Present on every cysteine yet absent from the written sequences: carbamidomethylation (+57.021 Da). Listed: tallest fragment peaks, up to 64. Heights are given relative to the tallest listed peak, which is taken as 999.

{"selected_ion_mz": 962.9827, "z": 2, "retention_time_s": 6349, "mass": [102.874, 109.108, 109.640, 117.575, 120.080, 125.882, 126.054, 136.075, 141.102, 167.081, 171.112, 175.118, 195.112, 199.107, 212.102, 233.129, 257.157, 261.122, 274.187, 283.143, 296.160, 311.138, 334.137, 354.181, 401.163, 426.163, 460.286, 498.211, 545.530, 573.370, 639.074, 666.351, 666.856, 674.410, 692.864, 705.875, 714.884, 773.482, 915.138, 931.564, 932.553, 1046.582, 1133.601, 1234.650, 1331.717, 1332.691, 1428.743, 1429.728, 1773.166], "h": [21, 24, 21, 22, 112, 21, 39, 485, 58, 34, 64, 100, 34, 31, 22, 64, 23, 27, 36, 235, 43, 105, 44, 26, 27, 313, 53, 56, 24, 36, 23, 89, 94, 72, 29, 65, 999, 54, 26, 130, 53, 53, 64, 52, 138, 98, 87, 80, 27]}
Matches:
  YFDAPPTSDGTVTLSVVR, probability 0.99
Modified residues: none; Explained intensity: 82%; Bonds covered: 14 of 17; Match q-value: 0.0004; Measured neutral mass: 1923.951 Da; Residues the ladder does not order: Y1-F2, G10-T11, S15-V16
Ion assignments:
714.884 y14²⁺
136.075 Y immonium
426.163 b3
283.143 a2
1331.717 y13
931.564 y9
120.080 F immonium
311.138 b2
175.118 y1
666.856 y13²⁺+i
666.351 y13²⁺
1428.743 y14
674.410 y6
705.875 y14-H2O²⁺
171.112 internal PT-CO
1133.601 y11
773.482 y7
460.286 y4
1046.582 y10
1234.650 y12
334.137 internal FDA
296.160 internal PPT
573.370 y5
274.187 y2
195.112 internal PP
199.107 internal PT
401.163 internal PTSD
257.157 y2-NH3

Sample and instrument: Protein digestion was performed with trypsin. Spectra were recorded on Q Exactive using HCD fragmentation.